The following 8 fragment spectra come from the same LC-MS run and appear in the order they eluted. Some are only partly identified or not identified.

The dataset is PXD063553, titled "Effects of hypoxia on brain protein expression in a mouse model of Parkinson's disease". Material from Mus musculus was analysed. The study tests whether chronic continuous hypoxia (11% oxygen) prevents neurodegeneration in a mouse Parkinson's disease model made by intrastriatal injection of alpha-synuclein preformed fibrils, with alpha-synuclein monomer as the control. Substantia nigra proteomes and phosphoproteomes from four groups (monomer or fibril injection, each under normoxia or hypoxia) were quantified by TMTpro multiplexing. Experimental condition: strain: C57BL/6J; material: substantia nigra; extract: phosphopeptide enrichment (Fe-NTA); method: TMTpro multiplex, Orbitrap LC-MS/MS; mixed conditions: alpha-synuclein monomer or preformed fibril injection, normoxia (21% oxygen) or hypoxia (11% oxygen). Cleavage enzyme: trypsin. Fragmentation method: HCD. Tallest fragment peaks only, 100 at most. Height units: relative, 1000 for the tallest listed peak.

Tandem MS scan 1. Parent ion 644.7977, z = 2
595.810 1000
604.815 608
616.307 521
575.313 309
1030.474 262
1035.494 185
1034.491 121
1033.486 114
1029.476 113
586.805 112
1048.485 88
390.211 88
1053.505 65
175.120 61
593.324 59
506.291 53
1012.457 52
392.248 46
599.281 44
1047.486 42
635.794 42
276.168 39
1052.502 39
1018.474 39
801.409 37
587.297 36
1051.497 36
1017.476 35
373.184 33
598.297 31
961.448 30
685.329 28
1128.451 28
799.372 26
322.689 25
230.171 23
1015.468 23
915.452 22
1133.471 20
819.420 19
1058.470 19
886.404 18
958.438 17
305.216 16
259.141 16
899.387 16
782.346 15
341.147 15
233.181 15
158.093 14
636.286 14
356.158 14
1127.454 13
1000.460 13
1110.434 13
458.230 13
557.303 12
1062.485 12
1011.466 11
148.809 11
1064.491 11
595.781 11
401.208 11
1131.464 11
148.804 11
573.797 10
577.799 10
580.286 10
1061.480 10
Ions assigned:
- 158.09: y1-NH3
- 175.12: y1
- 259.14: y2-NH3
- 276.17: y2
- 305.22: cleaved tag
- 341.15: PEN internal
- 373.18: y3-NH3
- 390.21: y3
- 392.25: b1
- 506.29: b2
- 575.31: b3-H3PO4
- 595.81: precursor-H3PO4^2
- 598.30: y5-H2O
- 599.28: y5-NH3
- 616.31: y5
- 635.79: precursor-H2O^2
- 636.29: precursor-NH3^2
- 685.33: y6-H3PO4
- 799.37: y7-H3PO4
- 801.41: b5-H3PO4
- 899.39: b5
- 915.45: b6-H3PO4
Possible peptides:
* [TMTpro]-SNS[Phospho]PENTR, very high

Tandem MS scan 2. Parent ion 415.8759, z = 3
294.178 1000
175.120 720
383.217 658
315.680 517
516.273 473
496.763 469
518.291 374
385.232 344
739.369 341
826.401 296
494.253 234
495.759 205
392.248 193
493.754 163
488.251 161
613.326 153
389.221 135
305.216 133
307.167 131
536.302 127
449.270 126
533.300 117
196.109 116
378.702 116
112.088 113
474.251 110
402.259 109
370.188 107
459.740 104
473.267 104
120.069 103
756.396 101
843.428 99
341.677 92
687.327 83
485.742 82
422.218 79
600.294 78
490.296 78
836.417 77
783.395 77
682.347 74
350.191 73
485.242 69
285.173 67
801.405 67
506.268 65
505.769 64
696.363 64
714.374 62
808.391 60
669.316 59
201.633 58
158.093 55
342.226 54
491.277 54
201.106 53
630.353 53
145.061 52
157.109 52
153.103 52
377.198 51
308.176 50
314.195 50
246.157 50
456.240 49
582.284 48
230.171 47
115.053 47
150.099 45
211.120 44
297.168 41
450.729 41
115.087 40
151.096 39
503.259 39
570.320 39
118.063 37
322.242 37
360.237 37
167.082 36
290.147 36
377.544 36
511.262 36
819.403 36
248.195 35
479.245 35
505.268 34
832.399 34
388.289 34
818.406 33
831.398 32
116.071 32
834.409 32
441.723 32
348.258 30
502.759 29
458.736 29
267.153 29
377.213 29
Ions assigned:
- 112.09: imm. R-NH3
- 157.11: y1-H2O
- 158.09: y1-NH3
- 175.12: y1
- 201.63: y3^2
- 267.15: y4^2
- 305.22: cleaved tag
- 307.17: y5-NH3^2
- 314.20: y2-NH3
- 315.68: y5^2
- 350.19: y6-H3PO4^2
- 378.70: y7-H3PO4^2
- 383.22: precursor-H3PO4^3
- 385.23: y3-NH3
- 392.25: b1
- 402.26: y3
- 449.27: b2
- 456.24: PMAR internal
- 516.27: y4-NH3
- 518.29: b3-H3PO4
- 533.30: y4
- 613.33: y5-NH3
- 630.35: y5
- 756.40: y7-H3PO4
Possible peptides:
* [TMTpro]-SGS[Phospho]PMARR, very high

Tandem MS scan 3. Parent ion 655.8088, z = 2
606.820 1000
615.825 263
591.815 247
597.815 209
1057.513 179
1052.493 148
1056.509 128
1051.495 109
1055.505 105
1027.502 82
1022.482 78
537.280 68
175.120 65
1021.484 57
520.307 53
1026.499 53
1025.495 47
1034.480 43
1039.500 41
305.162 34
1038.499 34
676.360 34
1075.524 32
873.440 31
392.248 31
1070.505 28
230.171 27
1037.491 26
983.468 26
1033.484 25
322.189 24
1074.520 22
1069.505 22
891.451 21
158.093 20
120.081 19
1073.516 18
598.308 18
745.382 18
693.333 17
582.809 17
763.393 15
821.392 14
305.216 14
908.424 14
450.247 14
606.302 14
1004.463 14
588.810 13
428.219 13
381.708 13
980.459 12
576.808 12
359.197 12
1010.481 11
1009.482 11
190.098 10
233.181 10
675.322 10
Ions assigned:
- 120.08: imm. F
- 158.09: y1-NH3
- 175.12: y1
- 305.16: y2-NH3
- 305.22: cleaved tag
- 322.19: y2
- 392.25: b1
- 450.25: y3
- 520.31: b2
- 537.28: y4
- 606.30: y5-H3PO4
- 606.82: precursor-H3PO4^2
- 676.36: b4-H3PO4
- 693.33: y6-H3PO4
- 763.39: b5-H3PO4
- 821.39: y7-H3PO4
- 891.45: b6-H3PO4
Possible peptides:
* [TMTpro]-SQSS[Phospho]SQFR, moderate
* [TMTpro]-SQS[Phospho]SSQFR, very low
Localization is not certain.

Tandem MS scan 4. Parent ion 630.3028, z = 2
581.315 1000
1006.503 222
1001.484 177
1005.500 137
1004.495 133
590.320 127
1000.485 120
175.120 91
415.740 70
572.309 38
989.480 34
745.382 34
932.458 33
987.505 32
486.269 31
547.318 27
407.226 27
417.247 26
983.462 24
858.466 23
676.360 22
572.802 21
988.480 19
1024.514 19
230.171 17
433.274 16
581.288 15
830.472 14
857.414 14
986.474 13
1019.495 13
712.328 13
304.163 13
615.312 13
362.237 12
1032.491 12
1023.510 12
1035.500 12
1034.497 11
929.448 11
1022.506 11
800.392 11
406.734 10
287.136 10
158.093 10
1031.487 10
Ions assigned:
- 158.09: y1-NH3
- 175.12: y1
- 287.14: y2-NH3
- 304.16: y2
- 362.24: b1
- 417.25: y3
- 433.27: b2
- 486.27: y4-H3PO4
- 547.32: b3
- 581.32: precursor-H3PO4^2
- 615.31: y5-H3PO4
- 676.36: b4
- 745.38: b5-H3PO4
- 800.39: y7-H3PO4
- 858.47: b6-H3PO4
- 987.51: b7-H3PO4
Possible peptides:
* [TMTpro]-GANES[Phospho]LER, very high

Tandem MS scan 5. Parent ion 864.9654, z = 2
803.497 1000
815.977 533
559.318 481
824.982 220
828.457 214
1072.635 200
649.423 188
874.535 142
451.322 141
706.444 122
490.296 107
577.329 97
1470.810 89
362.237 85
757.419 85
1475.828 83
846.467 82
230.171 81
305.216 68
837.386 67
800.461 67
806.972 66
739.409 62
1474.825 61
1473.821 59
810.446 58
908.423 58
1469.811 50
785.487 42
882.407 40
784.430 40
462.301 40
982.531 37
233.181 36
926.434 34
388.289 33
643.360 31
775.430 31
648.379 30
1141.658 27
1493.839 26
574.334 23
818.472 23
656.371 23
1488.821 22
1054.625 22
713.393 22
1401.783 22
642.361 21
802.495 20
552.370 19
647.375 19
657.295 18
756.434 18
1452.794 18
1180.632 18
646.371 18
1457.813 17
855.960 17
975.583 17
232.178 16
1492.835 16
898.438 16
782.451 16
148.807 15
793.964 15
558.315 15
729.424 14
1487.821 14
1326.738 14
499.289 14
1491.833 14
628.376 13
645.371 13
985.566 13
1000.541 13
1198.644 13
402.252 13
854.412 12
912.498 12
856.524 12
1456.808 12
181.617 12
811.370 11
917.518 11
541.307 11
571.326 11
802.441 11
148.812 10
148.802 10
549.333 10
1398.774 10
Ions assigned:
- 305.22: cleaved tag
- 362.24: b1
- 402.25: y5^2
- 451.32: y1
- 462.30: a2
- 490.30: b2
- 552.37: y2
- 559.32: b3-H3PO4
- 649.42: y3
- 656.37: b4-H3PO4
- 657.30: b3
- 706.44: y4
- 757.42: b5-H3PO4
- 785.49: y5-H2O
- 803.50: y5
- 815.98: precursor-H3PO4^2
- 828.46: b6-H3PO4
- 837.39: b5-H2O
- 855.96: precursor-H2O^2
- 856.52: y6-H2O
- 874.54: y6
- 898.44: a6
- 908.42: b6-H2O
- 926.43: b6
- 975.58: y7
- 982.53: b8-H3PO4
- 1054.63: y8-H2O
- 1072.64: y8
- 1141.66: y9-H3PO4
- 1180.63: b10-H3PO4
Possible peptides:
* [TMTpro]-GQS[Phospho]PTAPGPTK[TMTpro], very high

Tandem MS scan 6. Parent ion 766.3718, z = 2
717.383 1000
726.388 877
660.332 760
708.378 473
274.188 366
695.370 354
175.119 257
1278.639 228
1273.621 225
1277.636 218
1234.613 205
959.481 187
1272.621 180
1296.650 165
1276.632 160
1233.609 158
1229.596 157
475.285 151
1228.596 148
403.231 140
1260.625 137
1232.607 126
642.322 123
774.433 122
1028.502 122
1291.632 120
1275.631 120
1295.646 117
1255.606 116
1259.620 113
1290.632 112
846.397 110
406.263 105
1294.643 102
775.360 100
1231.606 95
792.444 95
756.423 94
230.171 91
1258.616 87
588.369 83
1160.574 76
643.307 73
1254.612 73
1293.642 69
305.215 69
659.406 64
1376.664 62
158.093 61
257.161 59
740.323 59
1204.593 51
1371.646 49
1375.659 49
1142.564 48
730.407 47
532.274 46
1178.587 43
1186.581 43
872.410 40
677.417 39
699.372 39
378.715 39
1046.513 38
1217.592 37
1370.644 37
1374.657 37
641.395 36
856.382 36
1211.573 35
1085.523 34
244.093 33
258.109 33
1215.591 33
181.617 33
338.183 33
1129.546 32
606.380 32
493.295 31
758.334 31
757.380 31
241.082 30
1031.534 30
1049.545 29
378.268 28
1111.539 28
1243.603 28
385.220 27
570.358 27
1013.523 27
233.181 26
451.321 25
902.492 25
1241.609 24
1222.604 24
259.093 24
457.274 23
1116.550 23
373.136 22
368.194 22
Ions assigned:
- 158.09: y1-NH3
- 175.12: y1
- 257.16: y2-NH3
- 274.19: y2
- 305.22: cleaved tag
- 373.14: DQE internal
- 378.27: a1
- 385.22: y3-H2O
- 403.23: y3
- 406.26: b1
- 475.29: b2-H3PO4
- 532.27: y4
- 588.37: b3-H3PO4
- 642.32: y5-H2O
- 643.31: y5-NH3
- 659.41: b4-H3PO4
- 660.33: y5
- 717.38: precursor-H3PO4^2
- 757.38: b4
- 758.33: y6-NH3
- 774.43: b5-H3PO4
- 775.36: y6
- 846.40: y7
- 872.41: b5
- 902.49: b6-H3PO4
- 959.48: y8
- 1028.50: y9-H3PO4
- 1031.53: b7-H3PO4
- 1160.57: b8-H3PO4
Possible peptides:
* [TMTpro]-TS[Phospho]LADQEEVR, very high

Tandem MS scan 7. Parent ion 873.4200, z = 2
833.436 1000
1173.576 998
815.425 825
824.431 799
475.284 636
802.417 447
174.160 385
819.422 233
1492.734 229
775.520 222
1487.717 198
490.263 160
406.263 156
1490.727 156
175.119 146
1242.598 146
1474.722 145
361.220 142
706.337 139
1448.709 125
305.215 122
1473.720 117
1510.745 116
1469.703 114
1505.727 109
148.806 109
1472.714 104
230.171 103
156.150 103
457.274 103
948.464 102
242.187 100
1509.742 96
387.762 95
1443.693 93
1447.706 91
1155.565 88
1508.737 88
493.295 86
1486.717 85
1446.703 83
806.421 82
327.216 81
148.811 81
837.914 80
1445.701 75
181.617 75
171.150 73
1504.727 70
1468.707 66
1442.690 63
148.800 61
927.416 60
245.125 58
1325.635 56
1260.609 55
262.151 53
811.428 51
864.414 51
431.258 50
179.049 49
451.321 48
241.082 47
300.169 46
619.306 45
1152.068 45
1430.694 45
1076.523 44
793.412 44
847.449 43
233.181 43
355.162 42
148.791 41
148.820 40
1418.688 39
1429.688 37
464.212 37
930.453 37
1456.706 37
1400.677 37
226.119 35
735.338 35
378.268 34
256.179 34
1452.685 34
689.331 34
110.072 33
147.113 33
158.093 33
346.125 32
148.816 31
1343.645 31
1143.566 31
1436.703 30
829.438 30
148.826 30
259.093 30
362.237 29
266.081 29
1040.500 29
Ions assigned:
- 158.09: y1-NH3
- 175.12: y1
- 245.13: y2-NH3
- 262.15: y2
- 305.22: cleaved tag
- 346.13: SEE internal
- 355.16: PQE internal
- 361.22: y3
- 378.27: a1
- 406.26: b1
- 475.28: b2-H3PO4
- 490.26: y4
- 619.31: y5
- 706.34: y6
- 819.42: y7
- 824.43: precursor-H3PO4^2
- 829.44: b5-H3PO4
- 864.41: precursor-H2O^2
- 927.42: b5
- 930.45: y8-H2O
- 948.46: y8
- 1040.50: b6
- 1076.52: y9
- 1155.57: y10-H2O
- 1173.58: y10
- 1242.60: y11-H3PO4
Possible peptides:
* [TMTpro]-TS[Phospho]PQELSEEVSR, very high

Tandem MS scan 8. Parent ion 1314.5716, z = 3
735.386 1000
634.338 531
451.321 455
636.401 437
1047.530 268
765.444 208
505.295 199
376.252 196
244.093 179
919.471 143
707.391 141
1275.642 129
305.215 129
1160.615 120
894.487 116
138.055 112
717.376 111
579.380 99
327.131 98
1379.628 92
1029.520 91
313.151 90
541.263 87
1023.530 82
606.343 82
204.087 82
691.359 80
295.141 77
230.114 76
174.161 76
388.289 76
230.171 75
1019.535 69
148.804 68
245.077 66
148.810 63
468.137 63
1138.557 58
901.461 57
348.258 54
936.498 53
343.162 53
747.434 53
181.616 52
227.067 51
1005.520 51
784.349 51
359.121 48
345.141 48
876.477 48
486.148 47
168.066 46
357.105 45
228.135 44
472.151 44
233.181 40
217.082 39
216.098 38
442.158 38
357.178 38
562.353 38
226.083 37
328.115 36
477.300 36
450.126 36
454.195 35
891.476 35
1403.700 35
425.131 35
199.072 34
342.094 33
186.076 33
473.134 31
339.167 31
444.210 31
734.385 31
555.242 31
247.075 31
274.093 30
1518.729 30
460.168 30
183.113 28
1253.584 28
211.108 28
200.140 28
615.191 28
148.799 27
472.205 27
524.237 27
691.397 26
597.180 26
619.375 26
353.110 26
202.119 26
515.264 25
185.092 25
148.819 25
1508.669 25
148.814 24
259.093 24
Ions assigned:
- 185.09: PS internal
- 199.07: DT-H2O internal
- 200.14: QV-CO internal
- 202.12: TQ-CO internal
- 216.10: SQ internal
- 217.08: DT internal
- 227.07: DE-H2O internal
- 228.14: QV internal
- 230.11: TQ internal
- 244.09: DQ internal
- 245.08: DE internal
- 247.08: DM internal
- 259.09: EE internal
- 295.14: PSQ-H2O internal
- 305.22: cleaved tag
- 313.15: PSQ internal
- 327.13: QDT-H2O internal
- 343.16: VQD internal
- 345.14: QDT internal
- 348.26: a1
- 357.18: QLD internal
- 359.12: DQD internal
- 376.25: b1
- 444.21: SQLD internal
- 451.32: y1
- 460.17: DQDT internal
- 472.21: LDQD internal
- 477.30: a2
- 505.30: b2
- 541.26: PSQLD internal
- 562.35: y2-NH3
- 579.38: y2
- 606.34: a3
- 619.38: y3-NH3
- 634.34: b3
- 636.40: y3
- 707.39: a4
- 717.38: b4-H2O
- 735.39: b4
- 747.43: y4-H2O
- 765.44: y4
- 876.48: y5-H2O
- 891.48: a6
- 894.49: y5
- 901.46: b6-H2O
- 919.47: b6
- 1005.52: y6-H2O
- 1019.54: a7
- 1023.53: y6
- 1029.52: b7-H2O
- 1047.53: b7
- 1138.56: y7
- 1160.62: b8
- 1253.58: y8
- 1275.64: b9
- 1379.63: y10-H3PO4
- 1403.70: b10
- 1508.67: y11-H3PO4
- 1518.73: b11
Possible peptides:
* [TMTpro]-AEETPSQLDQDTQVQDMDEGS[Phospho]DDEEEGQK[TMTpro], high